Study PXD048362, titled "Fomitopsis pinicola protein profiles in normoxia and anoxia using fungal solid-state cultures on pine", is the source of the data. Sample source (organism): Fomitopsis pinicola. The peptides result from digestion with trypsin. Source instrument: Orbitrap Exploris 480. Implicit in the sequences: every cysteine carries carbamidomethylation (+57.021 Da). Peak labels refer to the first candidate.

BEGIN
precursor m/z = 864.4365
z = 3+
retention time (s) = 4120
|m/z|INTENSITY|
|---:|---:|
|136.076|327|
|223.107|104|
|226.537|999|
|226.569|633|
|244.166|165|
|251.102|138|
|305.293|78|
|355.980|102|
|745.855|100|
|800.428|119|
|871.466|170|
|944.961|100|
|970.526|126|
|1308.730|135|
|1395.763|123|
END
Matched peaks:
244.166 → y2 +PK
800.428 → y7
871.466 → y8 +A
970.526 → y9 +V
1308.730 → y12 +PQL
1395.763 → y13 +S
251.102 → b2 +YS
223.107 → a2
136.076 → imm. Y
Peptide call: YSVGEQFFTHSPQLVASNQNLPK (probable, 90%)
Modifications: none
Backbone bonds with an ion: 7 of 22
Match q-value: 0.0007
Protein match: Actin protein Arp4p (FOMPIDRAFT_128928, S8FNM8)
Protein positions: 326-348
Residues whose order the peaks leave open: Y1-S2, V3-H10, P12-L14, S17-L21, P22-K23